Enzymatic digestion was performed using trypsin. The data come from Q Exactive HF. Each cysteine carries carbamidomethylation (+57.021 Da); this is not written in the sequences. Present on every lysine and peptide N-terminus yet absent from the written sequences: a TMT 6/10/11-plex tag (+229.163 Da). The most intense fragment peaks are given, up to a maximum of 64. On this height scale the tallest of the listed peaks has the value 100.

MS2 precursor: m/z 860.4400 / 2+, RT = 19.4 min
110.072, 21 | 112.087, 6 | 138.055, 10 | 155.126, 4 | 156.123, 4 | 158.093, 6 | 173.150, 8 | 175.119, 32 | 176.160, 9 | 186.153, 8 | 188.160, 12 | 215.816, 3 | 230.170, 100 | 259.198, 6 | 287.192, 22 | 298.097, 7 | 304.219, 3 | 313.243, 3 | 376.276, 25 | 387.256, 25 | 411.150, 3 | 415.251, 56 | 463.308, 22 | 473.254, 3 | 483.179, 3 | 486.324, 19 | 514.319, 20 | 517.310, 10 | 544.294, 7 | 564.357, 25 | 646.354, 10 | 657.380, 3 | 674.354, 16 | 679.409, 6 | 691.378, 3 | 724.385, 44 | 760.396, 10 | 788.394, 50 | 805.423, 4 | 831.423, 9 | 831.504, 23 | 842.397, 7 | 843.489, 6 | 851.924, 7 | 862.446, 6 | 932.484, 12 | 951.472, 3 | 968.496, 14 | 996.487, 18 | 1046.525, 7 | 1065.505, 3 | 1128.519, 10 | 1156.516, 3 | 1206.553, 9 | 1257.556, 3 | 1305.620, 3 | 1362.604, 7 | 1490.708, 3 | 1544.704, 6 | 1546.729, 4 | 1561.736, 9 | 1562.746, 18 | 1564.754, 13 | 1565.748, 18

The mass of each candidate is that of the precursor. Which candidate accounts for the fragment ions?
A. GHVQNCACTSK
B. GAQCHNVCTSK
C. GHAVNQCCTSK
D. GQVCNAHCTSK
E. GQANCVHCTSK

D fits best. Matched b and y fragment ions: 8 for A, 8 for B, 8 for C, 16 for D and 10 for E.

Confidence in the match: almost certain, 99%
Marked peaks: 110.07: immonium H | 230.17: intact tag | 259.20: a1 | 287.19: b1 | 298.10: int(HC) | 376.28: y1 | 387.26: a2 | 415.25: b2 | 463.31: y2 | 483.18: int(CNAH) | 486.32: a3 | 514.32: b3 | 564.36: y3 | 646.35: a4 | 674.35: b4 | 724.39: y4 | 760.40: a5 | 788.39: b5 | 842.40: b6-NH3 | 851.92: precursor-NH3^2+ | 932.48: y6 | 968.50: a7 | 996.49: b7 | 1046.53: y7 | 1128.52: a8 | 1156.52: b8 | 1206.55: y8 | 1257.56: b9 | 1305.62: y9